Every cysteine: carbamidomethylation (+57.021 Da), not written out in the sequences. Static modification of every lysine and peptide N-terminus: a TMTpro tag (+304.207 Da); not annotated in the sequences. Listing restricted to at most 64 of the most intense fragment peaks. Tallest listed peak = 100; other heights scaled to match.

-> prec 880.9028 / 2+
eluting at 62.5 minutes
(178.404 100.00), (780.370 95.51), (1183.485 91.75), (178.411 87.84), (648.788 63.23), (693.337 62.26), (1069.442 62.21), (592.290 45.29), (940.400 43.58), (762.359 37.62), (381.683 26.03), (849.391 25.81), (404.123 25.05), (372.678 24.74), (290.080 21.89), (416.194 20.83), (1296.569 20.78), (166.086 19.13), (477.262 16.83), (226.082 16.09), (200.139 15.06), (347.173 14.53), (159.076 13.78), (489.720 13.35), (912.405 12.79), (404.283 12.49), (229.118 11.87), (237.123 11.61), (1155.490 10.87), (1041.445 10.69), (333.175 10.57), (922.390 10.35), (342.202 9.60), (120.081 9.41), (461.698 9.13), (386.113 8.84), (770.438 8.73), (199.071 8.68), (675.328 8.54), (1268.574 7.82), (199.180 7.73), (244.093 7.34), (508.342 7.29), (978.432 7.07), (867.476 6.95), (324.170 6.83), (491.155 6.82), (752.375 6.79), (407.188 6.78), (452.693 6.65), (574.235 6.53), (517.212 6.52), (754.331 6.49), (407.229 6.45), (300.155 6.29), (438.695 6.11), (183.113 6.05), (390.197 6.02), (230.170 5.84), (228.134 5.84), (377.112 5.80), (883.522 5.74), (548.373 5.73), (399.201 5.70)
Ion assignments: 166.086 [y1 +F], 237.123 [y2 +A], 477.262 [b2 +GD], 592.290 [b3 +D], 693.337 [b4 +T], 780.370 [b5 +S], 940.400 [b6 +C], 1069.442 [b7 +E], 1183.485 [b8 +N], 1296.569 [b9 +L], 675.328 [b4-H2O], 762.359 [b5-H2O], 922.390 [b6-H2O], 752.375 [a5], 912.405 [a6], 1041.445 [a7], 1155.490 [a8], 1268.574 [a9], 200.139 [int. NL-CO], 226.082 [int. EN-H2O], 228.134 [int. NL], 229.118 [int. LD], 244.093 [int. EN], 290.080 [int. CE], 300.155 [int. LDA], 342.202 [int. LLD], 377.112 [int. SCE], 386.113 [int. CEN-H2O], 404.123 [int. CEN], 491.155 [int. SCEN], 120.081 [Imm-F]
Proposed sequence: GDDTSCENLLDAF - 99%
Molecular formula: C67[13C]7H114N16[15N]2O29S
Theoretical neutral mass: 1759.7895 Da
Explained intensity: 57%
Bonds covered: 10 of 12
Organism: Homo sapiens
Specificity: one end was not made by the enzyme
Order not shown by the fragments: G1-D2, L10-D11

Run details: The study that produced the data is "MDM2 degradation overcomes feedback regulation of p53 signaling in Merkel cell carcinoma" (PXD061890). Sampled organism(s): Homo sapiens. The protease used was trypsin. Data were collected with HCD fragmentation on Orbitrap Fusion Lumos.